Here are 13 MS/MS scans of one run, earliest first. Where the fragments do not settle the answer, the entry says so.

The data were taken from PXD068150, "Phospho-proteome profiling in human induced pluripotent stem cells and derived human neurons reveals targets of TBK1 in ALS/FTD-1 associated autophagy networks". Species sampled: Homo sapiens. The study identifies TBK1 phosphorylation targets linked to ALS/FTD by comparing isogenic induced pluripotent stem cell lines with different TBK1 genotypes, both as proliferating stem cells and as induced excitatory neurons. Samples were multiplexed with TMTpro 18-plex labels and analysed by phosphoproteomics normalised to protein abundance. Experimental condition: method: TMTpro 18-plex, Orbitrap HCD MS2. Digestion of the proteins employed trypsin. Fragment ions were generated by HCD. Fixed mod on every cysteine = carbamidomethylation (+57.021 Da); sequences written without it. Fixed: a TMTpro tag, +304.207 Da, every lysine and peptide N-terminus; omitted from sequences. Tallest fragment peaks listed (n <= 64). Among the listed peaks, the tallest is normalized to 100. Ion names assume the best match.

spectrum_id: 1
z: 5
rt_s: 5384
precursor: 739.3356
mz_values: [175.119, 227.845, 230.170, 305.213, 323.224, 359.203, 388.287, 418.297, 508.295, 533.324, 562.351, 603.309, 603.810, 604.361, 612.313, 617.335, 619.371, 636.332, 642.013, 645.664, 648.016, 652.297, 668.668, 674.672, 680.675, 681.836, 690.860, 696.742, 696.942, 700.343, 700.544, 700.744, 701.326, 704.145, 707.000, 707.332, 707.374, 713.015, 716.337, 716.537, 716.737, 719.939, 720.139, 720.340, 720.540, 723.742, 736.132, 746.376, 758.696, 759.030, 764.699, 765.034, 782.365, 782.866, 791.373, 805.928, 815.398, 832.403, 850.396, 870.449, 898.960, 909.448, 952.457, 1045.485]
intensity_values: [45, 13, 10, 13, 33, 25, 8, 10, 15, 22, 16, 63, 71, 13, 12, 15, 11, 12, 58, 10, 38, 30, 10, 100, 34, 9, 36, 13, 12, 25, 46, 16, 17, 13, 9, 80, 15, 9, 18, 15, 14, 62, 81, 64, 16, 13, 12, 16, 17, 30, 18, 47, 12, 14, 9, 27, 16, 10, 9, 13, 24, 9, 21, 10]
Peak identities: 175.119 is y1+ | 305.213 is tag ion | 418.297 is b1+ | 533.324 is b2+ | 562.351 is b5++ | 603.309 is y11-H3PO4++ | 603.810 is y11-H3PO4++ iso1 | 604.361 is b3+ | 617.335 is y6+ | 619.371 is b6++ | 652.297 is y11++ | 746.376 is y7+ | 805.928 is b9++ | 815.398 is y8-H3PO4+ | 870.449 is b10++ | 898.960 is b11++ | 952.457 is y9-H3PO4+
Match: IDASKNEEDEGHSNSS[Phospho]PRHS[Phospho]EAATAQR with an M+1 precursor (fairly high) / IDASKNEEDEGHS[Phospho]N[Deamidated]SSPRHS[Phospho]EAATAQR (very low)
PTMs: phosphorylation on S16 and phosphorylation on S20
Monoisotopic mass: 3690.6558 Da
Bond coverage: 12 of 26
Organism: Homo sapiens

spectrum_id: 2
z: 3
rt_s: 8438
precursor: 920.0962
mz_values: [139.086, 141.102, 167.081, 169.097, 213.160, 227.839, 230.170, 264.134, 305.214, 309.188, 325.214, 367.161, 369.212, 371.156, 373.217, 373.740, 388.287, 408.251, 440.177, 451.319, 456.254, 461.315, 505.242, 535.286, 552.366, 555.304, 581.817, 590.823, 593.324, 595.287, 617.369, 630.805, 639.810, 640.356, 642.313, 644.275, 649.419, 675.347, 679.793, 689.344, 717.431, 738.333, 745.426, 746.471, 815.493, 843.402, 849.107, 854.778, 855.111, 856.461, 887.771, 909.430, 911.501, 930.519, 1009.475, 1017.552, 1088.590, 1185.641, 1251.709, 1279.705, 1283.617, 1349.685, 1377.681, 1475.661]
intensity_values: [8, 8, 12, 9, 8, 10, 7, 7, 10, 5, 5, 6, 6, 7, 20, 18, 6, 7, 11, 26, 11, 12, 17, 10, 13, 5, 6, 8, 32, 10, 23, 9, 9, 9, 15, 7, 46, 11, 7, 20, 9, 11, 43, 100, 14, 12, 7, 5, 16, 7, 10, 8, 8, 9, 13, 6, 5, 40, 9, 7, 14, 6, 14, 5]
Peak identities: 141.102 is int(PA-CO) | 169.097 is int(PA) | 305.214 is tag ion | 309.188 is b3-H3PO4++ | 325.214 is y3++ | 369.212 is int(PTAV) | 371.156 is int(PASD) | 373.217 is b4-H3PO4++ | 373.740 is y4++ | 408.251 is y5-H3PO4++ | 451.319 is y1+ | 461.315 is b1+ | 505.242 is b6-H3PO4++ | 552.366 is y2+ | 593.324 is y9-H3PO4++ | 617.369 is b3-H3PO4+ | 639.810 is b9-H3PO4++ | 642.313 is y9++ | 644.275 is b8-H2O++ | 649.419 is y3+ | 679.793 is b9-H2O++ | 689.344 is b10-H3PO4++ | 738.333 is b10++ | 745.426 is b4-H3PO4+ | 746.471 is y4+ | 815.493 is y5-H3PO4+ | 843.402 is b4+ | 930.519 is y6-H3PO4+ | 1009.475 is b6-H3PO4+ | 1017.552 is y7-H3PO4+ | 1088.590 is y8-H3PO4+ | 1185.641 is y9-H3PO4+ | 1283.617 is y9+ | 1377.681 is b10-H3PO4+ | 1475.661 is b10+
Match: RSS[Phospho]QPS[Phospho]PTAVPASDS[Phospho]PPTK (low) / RS[Phospho]SQPS[Phospho]PTAVPASDS[Phospho]PPTK (low)
Organism: Homo sapiens

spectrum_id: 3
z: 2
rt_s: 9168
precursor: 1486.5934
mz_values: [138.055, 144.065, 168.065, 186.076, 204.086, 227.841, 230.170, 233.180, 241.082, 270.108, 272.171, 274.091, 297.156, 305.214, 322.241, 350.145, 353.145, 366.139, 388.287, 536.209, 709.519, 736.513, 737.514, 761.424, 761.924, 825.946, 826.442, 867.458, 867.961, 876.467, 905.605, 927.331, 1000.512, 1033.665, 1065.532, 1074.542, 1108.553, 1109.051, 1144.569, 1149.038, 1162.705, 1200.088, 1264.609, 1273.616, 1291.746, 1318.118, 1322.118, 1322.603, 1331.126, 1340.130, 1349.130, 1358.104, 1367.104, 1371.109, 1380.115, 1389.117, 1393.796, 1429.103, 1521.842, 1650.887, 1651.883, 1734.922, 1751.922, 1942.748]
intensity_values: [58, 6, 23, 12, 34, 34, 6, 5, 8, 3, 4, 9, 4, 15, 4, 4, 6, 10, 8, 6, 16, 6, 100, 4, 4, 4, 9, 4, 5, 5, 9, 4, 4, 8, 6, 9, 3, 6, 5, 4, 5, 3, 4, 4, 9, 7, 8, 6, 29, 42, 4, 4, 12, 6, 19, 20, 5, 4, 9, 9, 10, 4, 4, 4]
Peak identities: 297.156 is int(PAQ) | 305.214 is tag ion | 709.519 is a1+ | 737.514 is b1+ | 825.946 is b9++ | 867.458 is b10-H2O++ | 867.961 is b10-NH3++ | 876.467 is b10++ | 905.605 is b3+ | 1033.665 is b4+ | 1162.705 is b5+ | 1291.746 is b6+ | 1521.842 is b8+ | 1650.887 is b9+ | 1651.883 is b9+ iso1 | 1751.922 is b10+
Match: KPAQEETEETS[Phospho]S[Phospho]QES[Phospho]AEED (medium)

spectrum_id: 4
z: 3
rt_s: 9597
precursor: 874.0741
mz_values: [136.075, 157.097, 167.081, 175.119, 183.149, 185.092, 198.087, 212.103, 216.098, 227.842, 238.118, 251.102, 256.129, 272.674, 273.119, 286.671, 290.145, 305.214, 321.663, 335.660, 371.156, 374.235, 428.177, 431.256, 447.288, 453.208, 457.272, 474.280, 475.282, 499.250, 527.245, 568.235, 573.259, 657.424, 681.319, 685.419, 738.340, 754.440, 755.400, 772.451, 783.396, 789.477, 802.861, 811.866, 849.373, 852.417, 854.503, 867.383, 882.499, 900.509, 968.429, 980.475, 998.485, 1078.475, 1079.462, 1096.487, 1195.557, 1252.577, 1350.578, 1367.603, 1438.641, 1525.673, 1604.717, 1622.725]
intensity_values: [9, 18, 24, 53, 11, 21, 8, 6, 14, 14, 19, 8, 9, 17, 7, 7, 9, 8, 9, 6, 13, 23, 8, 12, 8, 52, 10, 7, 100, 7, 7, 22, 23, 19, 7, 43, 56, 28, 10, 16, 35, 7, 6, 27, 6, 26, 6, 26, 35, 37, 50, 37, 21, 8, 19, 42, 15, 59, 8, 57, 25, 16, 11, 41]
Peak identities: 136.075 is immonium Y | 157.097 is int(GV) | 167.081 is int(PS-H2O) | 175.119 is y1+ | 185.092 is int(PS) | 198.087 is int(SQ-H2O) | 216.098 is int(SQ) | 238.118 is int(PSA-H2O) | 256.129 is int(PSA) | 273.119 is y2-NH3+ | 290.145 is y2+ | 305.214 is tag ion | 371.156 is int(PSAN[Deamidated]) | 428.177 is int(PSAN[Deamidated]G) | 453.208 is y3+ | 475.282 is b2-H3PO4+ | 527.245 is int(PSAN[Deamidated]GV) | 568.235 is y4+ | 573.259 is b2+ | 681.319 is y5+ | 685.419 is b4-H3PO4+ | 738.340 is y6+ | 755.400 is a4+ | 772.451 is b5-H3PO4+ | 783.396 is b4+ | 802.861 is y15-H2O++ | 811.866 is y15++ | 849.373 is y7-H2O+ | 852.417 is b5-H2O+ | 867.383 is y7+ | 900.509 is b6-H3PO4+ | 968.429 is y8+ | 980.475 is b6-H2O+ | 998.485 is b6+ | 1078.475 is y9-H2O+ | 1079.462 is y9-NH3+ | 1096.487 is y9+ | 1195.557 is y10+ | 1252.577 is y11+ | 1350.578 is y12-NH3+ | 1367.603 is y12+ | 1438.641 is y13+ | 1525.673 is y14+ | 1604.717 is y15-H2O+ | 1622.725 is y15+
Match: ST[Phospho]PLSQPSAN[Deamidated]GVQTEGLDYDR (fairly high)
PTMs: phosphorylation on T2 and deamidation on N10
Monoisotopic mass: 2619.2026 Da
Bond coverage: 17 of 20
Organism: Homo sapiens

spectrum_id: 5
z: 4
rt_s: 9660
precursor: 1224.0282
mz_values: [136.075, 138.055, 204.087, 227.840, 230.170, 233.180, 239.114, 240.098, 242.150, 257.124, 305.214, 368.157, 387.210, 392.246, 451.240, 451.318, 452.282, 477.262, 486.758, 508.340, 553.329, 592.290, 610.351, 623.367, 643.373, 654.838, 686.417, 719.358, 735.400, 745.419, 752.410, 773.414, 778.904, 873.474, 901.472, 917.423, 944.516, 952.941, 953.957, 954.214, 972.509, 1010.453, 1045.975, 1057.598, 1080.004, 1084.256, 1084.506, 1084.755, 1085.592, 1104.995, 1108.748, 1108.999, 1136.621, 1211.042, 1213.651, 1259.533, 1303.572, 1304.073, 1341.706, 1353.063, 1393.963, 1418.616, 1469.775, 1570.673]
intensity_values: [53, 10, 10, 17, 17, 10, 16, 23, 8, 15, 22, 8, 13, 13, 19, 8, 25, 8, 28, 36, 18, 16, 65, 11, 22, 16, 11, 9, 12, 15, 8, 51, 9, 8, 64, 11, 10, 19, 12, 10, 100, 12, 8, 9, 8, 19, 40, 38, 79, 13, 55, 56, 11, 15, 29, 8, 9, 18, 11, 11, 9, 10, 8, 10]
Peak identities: 136.075 is immonium Y | 242.150 is int(IQ) | 257.124 is int(QQ) | 305.214 is tag ion | 451.318 is y1+ | 452.282 is b1+ | 508.340 is y2+ | 553.329 is b2+ | 610.351 is b3+ | 623.367 is y3+ | 654.838 is y9++ | 719.358 is y10++ | 745.419 is a4+ | 752.410 is y4+ | 773.414 is b4+ | 873.474 is a5+ | 901.472 is b5+ | 944.516 is a6+ | 972.509 is b6+ | 1057.598 is a7+ | 1085.592 is b7+ | 1136.621 is y7+ | 1213.651 is b8+ | 1259.533 is y21-H3PO4++ | 1341.706 is b9+ | 1469.775 is b10+
Match: FTGYQAIQQQSSSETEGEGGNTADAS[Phospho]S[Phospho]EEEGDRVEEDGK with an M+2 precursor (very low) / FTGYQAIQQQSSSETEGEGGNT[Phospho]ADASS[Phospho]EEEGDRVEEDGK with an M+2 precursor (very low) / FTGYQAIQQQSSSETEGEGGNT[Phospho]ADAS[Phospho]SEEEGDRVEEDGK with an M+2 precursor (very low) / FTGYQAIQQQSSS[Phospho]ETEGEGGNTADASS[Phospho]EEEGDRVEEDGK with an M+2 precursor (very low)

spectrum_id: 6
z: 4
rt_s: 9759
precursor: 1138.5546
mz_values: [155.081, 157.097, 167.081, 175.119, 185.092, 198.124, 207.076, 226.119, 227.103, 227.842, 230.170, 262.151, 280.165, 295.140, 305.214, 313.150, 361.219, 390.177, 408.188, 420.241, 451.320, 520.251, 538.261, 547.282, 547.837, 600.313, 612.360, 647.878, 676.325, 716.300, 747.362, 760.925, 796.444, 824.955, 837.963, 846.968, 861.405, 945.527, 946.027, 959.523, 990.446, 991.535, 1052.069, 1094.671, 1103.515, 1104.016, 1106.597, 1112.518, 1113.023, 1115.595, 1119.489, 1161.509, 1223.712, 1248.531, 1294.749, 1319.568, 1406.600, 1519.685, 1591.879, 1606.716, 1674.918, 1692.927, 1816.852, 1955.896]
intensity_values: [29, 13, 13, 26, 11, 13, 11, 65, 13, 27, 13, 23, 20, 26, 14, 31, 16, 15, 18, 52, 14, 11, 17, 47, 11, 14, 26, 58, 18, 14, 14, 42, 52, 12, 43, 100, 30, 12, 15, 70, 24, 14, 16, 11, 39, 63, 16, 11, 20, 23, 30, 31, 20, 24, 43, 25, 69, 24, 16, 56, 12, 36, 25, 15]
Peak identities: 155.081 is int(PG) | 157.097 is int(PS-CO) | 167.081 is int(PS-H2O) | 175.119 is y1+ | 185.092 is int(PS) | 198.124 is int(PQ-CO) | 226.119 is int(PQ) | 227.103 is int(PE) | 262.151 is y2+ | 295.140 is int(QPS-H2O) | 305.214 is tag ion | 313.150 is int(QPS) | 361.219 is y3+ | 420.241 is b1+ | 538.261 is int(PQPSQ) | 547.282 is y5+ | 547.837 is b4++ | 612.360 is b5++ | 647.878 is b6++ | 676.325 is y6+ | 747.362 is y7+ | 760.925 is b8++ | 796.444 is b9++ | 837.963 is b10-H2O++ | 846.968 is b10++ | 861.405 is y8+ | 959.523 is b12++ | 990.446 is y9+ | 1094.671 is b4+ | 1106.597 is b15-H2O++ | 1112.518 is y22-H3PO4++ | 1113.023 is y22-H3PO4++ iso1 | 1115.595 is b15++ | 1119.489 is y10+ | 1161.509 is y22++ | 1223.712 is b5+ | 1248.531 is y11+ | 1294.749 is b6+ | 1319.568 is y12+ | 1406.600 is y13+ | 1519.685 is y14+ | 1591.879 is b9+ | 1606.716 is y15+ | 1674.918 is b10-H2O+ | 1692.927 is b10+ | 1816.852 is y17+
Match: N[Deamidated]KIEEAPEATPQPSQPGPS[Phospho]SPISLSAEEENAEGEVSR (fairly high)
PTMs: deamidation on N1 and phosphorylation on S19
Monoisotopic mass: 4550.1835 Da
Bond coverage: 24 of 36
Organism: Homo sapiens

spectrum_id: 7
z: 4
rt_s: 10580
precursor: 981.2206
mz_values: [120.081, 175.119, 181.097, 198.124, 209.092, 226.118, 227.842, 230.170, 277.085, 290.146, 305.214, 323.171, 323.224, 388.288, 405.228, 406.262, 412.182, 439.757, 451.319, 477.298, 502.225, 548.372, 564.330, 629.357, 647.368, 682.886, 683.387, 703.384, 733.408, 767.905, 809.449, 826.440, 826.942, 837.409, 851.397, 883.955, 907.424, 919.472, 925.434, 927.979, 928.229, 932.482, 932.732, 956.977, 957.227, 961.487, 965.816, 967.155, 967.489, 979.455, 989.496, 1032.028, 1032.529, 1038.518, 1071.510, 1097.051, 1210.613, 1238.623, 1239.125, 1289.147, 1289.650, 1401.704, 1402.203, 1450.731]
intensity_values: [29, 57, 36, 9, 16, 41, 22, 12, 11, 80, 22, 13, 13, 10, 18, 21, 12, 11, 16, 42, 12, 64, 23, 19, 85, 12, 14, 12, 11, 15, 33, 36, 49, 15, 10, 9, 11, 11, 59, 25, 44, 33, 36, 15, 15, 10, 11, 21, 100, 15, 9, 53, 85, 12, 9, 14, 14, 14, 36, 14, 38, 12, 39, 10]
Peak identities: 175.119 is y1+ | 290.146 is y2+ | 305.214 is tag ion | 323.171 is int(PPQ) | 406.262 is b1+ | 412.182 is int(PQAN[Deamidated]) | 477.298 is b2+ | 502.225 is y4+ | 564.330 is b3+ | 647.368 is b4-H2O+ | 682.886 is y12++ | 683.387 is y12++ iso1 | 733.408 is y13++ | 826.440 is y15++ | 826.942 is y15++ iso1 | 883.955 is y16++ | 919.472 is y17++ | 925.434 is b6-H2O+ | 1032.028 is y19++ | 1032.529 is y19++ iso1 | 1238.623 is y24++ | 1239.125 is y24++ iso1
Match: TASTPT[Phospho]PPQT[Phospho]GGGLEPQAN[Deamidated]GETPQVAVIVRPDDR (fairly high)
PTMs: phosphorylation on T6, phosphorylation on T10 and deamidation on N19
Monoisotopic mass: 3920.8519 Da
Bond coverage: 13 of 33
Organism: Homo sapiens

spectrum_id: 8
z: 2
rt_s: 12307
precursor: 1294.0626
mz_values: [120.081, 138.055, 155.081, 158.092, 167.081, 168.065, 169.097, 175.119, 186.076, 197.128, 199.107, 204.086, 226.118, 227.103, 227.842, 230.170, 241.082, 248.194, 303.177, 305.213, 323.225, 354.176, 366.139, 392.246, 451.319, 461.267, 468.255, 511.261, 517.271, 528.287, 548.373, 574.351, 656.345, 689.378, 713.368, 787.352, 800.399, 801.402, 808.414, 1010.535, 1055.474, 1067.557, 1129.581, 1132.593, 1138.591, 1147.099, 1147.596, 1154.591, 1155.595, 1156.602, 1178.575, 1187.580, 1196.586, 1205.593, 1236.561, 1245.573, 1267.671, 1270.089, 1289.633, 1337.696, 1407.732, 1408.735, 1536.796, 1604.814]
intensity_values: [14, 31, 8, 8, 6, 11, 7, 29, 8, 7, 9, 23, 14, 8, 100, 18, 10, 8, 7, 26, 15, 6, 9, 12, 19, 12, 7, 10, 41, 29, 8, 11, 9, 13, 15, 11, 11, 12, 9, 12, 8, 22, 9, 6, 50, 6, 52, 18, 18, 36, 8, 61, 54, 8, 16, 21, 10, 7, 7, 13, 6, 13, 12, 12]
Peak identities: 158.092 is y1-NH3+ | 175.119 is y1+ | 226.118 is int(GAP) | 303.177 is y3+ | 305.213 is tag ion | 354.176 is int(PGAGA) | 392.246 is b1+ | 461.267 is b2-H3PO4+ | 511.261 is y6-NH3+ | 528.287 is y6+ | 574.351 is b3-H3PO4+ | 656.345 is y8+ | 689.378 is b4-H3PO4+ | 713.368 is y9+ | 787.352 is b4+ | 800.399 is y10+ | 1010.535 is y12+ | 1055.474 is b7-H3PO4+ | 1067.557 is y13+ | 1154.591 is y14+ | 1155.595 is y14+ iso1 | 1267.671 is y15+ | 1407.732 is y17-H3PO4+
Match: SS[Phospho]IDS[Phospho]QAS[Phospho]LSGPLSGGAPGAGAR (fairly high)
PTMs: phosphorylation on S2, phosphorylation on S5 and phosphorylation on S8
Monoisotopic mass: 2586.1090 Da
Bond coverage: 12 of 22
Organism: Homo sapiens

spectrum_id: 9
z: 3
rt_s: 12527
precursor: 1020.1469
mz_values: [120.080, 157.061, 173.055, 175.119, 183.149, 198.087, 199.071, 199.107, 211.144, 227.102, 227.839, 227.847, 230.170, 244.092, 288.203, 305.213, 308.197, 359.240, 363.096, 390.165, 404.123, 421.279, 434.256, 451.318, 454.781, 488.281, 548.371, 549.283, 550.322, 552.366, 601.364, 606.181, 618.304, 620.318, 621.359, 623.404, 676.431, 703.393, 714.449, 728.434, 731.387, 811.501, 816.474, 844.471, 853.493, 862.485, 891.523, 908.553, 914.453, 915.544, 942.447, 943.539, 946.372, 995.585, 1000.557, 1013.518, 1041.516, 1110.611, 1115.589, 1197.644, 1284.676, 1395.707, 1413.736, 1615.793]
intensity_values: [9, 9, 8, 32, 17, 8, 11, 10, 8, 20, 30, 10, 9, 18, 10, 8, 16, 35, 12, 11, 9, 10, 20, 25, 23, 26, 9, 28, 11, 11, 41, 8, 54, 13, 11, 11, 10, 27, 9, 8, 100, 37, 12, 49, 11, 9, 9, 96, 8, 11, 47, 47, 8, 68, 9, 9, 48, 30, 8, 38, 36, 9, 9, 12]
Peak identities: 173.055 is int(N[Deamidated]G) | 175.119 is y1+ | 183.149 is int(PI-CO) | 211.144 is int(PI) | 244.092 is int(DQ) | 288.203 is y2+ | 305.213 is tag ion | 308.197 is int(PPI) | 359.240 is y3+ | 363.096 is int(CSD) | 404.123 is int(N[Deamidated]GAC) | 421.279 is int(PPIL) | 434.256 is b1+ | 454.781 is y8++ | 488.281 is y4+ | 549.283 is b2+ | 550.322 is int(PPILE) | 601.364 is y5+ | 618.304 is b3-H3PO4+ | 621.359 is int(PPILEA) | 714.449 is y6+ | 731.387 is b4-H3PO4+ | 811.501 is y7+ | 844.471 is b5-H3PO4+ | 891.523 is y8-NH3+ | 908.553 is y8+ | 914.453 is a5+ | 942.447 is b5+ | 943.539 is b6-H3PO4+ | 995.585 is y9+ | 1013.518 is a6+ | 1041.516 is b6+ | 1110.611 is y10+ | 1115.589 is b8-H3PO4+ | 1197.644 is y11+ | 1284.676 is y12+ | 1395.707 is y13-NH3+
Match: EDS[Phospho]ILVN[Deamidated]GACSDQSSDSPPILEAIR (medium) / EDS[Phospho]ILVNGACSDQ[Deamidated]SSDSPPILEAIR (very low)
Organism: Homo sapiens

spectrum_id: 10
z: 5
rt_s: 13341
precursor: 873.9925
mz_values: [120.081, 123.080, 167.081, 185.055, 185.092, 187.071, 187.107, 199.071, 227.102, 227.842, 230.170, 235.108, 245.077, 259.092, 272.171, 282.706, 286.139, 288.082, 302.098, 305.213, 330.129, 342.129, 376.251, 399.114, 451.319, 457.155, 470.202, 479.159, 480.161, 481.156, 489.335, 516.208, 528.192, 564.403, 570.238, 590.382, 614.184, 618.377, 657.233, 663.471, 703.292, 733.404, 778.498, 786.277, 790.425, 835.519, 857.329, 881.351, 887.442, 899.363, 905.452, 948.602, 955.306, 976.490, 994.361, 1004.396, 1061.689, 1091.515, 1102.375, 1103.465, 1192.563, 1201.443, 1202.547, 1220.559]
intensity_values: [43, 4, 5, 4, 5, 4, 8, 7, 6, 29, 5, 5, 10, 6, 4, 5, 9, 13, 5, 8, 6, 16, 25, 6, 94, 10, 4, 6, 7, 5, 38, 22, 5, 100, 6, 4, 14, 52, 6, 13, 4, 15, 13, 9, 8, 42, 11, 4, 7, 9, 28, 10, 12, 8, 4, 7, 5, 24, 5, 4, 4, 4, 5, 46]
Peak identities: 120.081 is immonium F | 187.071 is int(DA) | 187.107 is int(VS) | 227.102 is int(EP) | 245.077 is int(EN[Deamidated]) | 259.092 is int(EE) | 282.706 is y2++ | 286.139 is int(LGD) | 288.082 is int(N[Deamidated]GD) | 302.098 is int(EN[Deamidated]G) | 305.213 is tag ion | 330.129 is int(VDD) | 342.129 is int(DEP) | 376.251 is b1+ | 451.319 is y1+ | 457.155 is int(DPED) | 489.335 is b2+ | 564.403 is y2+ | 590.382 is a3+ | 618.377 is b3+ | 663.471 is y3+ | 703.292 is int(PEDFVD) | 733.404 is b4+ | 778.498 is y4+ | 790.425 is b5+ | 835.519 is y5+ | 887.442 is b6-H2O+ | 905.452 is b6+ | 948.602 is y6+ | 976.490 is b7+ | 1061.689 is y7+ | 1091.515 is b8+ | 1192.563 is a9+ | 1202.547 is b9-H2O+ | 1220.559 is b9+
Match: ALEN[Deamidated]GDADEPS[Phospho]FS[Phospho]DPEDFVDDVSEEELLGDVLK with an M+1 precursor (fairly high)
PTMs: deamidation on N4, phosphorylation on S11 and phosphorylation on S13
Monoisotopic mass: 4363.9207 Da
Bond coverage: 16 of 32
Organism: Homo sapiens

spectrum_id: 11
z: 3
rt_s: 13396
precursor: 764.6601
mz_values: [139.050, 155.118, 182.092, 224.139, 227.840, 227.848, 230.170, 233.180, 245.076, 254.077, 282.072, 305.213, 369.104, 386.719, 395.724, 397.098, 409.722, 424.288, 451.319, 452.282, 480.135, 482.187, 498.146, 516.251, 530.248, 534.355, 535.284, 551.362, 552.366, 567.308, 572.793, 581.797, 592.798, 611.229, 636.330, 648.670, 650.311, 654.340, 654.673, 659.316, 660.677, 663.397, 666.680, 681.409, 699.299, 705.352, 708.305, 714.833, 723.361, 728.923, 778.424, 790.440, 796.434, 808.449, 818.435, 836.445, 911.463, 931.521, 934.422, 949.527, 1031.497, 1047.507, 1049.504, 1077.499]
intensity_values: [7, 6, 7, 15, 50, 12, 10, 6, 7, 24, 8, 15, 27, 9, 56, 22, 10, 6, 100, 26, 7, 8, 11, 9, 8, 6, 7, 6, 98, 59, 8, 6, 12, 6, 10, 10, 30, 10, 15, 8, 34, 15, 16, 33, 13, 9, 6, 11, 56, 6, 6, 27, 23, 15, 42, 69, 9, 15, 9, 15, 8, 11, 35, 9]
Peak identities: 245.076 is int(DE) | 305.213 is tag ion | 424.288 is a1+ | 451.319 is y1+ | 452.282 is b1+ | 534.355 is y2-H2O+ | 552.366 is y2+ | 567.308 is b2+ | 636.330 is b3-H2O+ | 654.340 is b3+ | 663.397 is y3-H2O+ | 681.409 is y3+ | 723.361 is b4-H3PO4+ | 778.424 is y4-H2O+ | 796.434 is y4+ | 836.445 is b5-H3PO4+ | 911.463 is y5+ | 934.422 is b5+ | 949.527 is b6-H3PO4+ | 1047.507 is b6+
Match: FDSS[Phospho]LLS[Phospho]S[Phospho]DDETK (fairly high)
PTMs: phosphorylation on S4, phosphorylation on S7 and phosphorylation on S8
Monoisotopic mass: 2290.9546 Da
Bond coverage: 10 of 12
Organism: Homo sapiens

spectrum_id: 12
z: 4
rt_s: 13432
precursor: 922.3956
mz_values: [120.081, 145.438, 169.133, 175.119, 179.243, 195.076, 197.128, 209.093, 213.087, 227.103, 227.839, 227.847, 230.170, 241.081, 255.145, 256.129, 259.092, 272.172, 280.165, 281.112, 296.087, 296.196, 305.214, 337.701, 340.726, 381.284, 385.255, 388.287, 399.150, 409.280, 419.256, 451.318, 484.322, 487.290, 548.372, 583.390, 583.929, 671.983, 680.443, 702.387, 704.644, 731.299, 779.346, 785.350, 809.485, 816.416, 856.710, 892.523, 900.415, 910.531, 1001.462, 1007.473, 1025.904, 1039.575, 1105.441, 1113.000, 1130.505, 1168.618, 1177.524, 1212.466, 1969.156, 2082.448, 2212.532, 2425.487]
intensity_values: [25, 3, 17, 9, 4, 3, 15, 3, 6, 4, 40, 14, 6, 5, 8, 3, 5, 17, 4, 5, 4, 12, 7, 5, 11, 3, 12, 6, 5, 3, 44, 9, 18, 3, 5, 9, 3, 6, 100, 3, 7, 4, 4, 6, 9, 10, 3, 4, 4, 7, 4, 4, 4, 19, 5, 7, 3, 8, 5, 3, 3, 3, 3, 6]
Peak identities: 169.133 is int(PV-CO) | 175.119 is y1+ | 197.128 is int(PV) | 209.093 is int(EP-H2O) | 227.103 is int(EP) | 241.081 is int(EE-H2O) | 255.145 is y2-NH3+ | 259.092 is int(EE) | 272.172 is y2+ | 296.196 is int(PVV) | 305.214 is tag ion | 340.726 is y6++ | 385.255 is y3+ | 409.280 is int(PVVI) | 419.256 is b1+ | 484.322 is y4+ | 583.390 is y5+ | 680.443 is y6+ | 702.387 is b3+ | 809.485 is y7+ | 892.523 is y8-H2O+ | 910.531 is y8+ | 1001.462 is b6-H3PO4+ | 1039.575 is y9+ | 1130.505 is b7-H3PO4+ | 1168.618 is y10+
Match: NPWS[Phospho]DDES[Phospho]KS[Phospho]ES[Phospho]DLEETEPVVIPR (fairly high)
PTMs: phosphorylation on S4, phosphorylation on S8, phosphorylation on S10 and phosphorylation on S12
Monoisotopic mass: 3685.5413 Da
Bond coverage: 12 of 23
Organism: Homo sapiens

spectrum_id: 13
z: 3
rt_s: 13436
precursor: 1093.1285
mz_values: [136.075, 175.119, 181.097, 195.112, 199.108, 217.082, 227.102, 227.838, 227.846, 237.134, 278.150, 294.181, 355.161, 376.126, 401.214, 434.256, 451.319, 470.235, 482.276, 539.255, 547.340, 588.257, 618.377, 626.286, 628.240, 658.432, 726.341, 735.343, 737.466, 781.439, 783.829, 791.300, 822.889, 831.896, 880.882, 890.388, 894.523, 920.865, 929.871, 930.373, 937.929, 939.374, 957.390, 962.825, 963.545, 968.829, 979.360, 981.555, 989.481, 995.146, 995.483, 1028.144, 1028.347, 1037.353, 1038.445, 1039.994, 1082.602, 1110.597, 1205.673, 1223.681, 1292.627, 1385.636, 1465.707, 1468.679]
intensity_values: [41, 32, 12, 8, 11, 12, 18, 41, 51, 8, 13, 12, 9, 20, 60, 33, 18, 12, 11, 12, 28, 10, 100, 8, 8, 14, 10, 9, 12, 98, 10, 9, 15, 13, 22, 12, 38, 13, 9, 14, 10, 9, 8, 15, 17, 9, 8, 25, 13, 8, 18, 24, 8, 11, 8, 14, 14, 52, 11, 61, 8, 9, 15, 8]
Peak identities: 136.075 is immonium Y | 175.119 is y1+ | 195.112 is int(PP) | 199.108 is int(PE-CO) | 217.082 is int(SE) | 227.102 is int(PE) | 237.134 is int(HV) | 376.126 is int(PPT[Phospho]) | 401.214 is y3+ | 434.256 is b1+ | 470.235 is y4-H3PO4+ | 547.340 is b2+ | 618.377 is b3+ | 781.439 is b4+ | 791.300 is y13-H3PO4++ | 894.523 is b5+ | 963.545 is b6-H2O+ | 981.555 is b6+ | 1082.602 is a7+ | 1110.597 is b7+ | 1205.673 is b8-H2O+ | 1223.681 is b8+
Match: ELAYLSELPPT[Phospho]PLHVS[Phospho]EDSS[Phospho]S[Phospho]PER (very low) / ELAYLSELPPT[Phospho]PLHVS[Phospho]EDS[Phospho]SS[Phospho]PER (very low) / ELAYLSELPPTPLHVS[Phospho]EDS[Phospho]S[Phospho]S[Phospho]PER (very low) / ELAYLSELPPT[Phospho]PLHVSEDS[Phospho]S[Phospho]S[Phospho]PER (very low)
Organism: Homo sapiens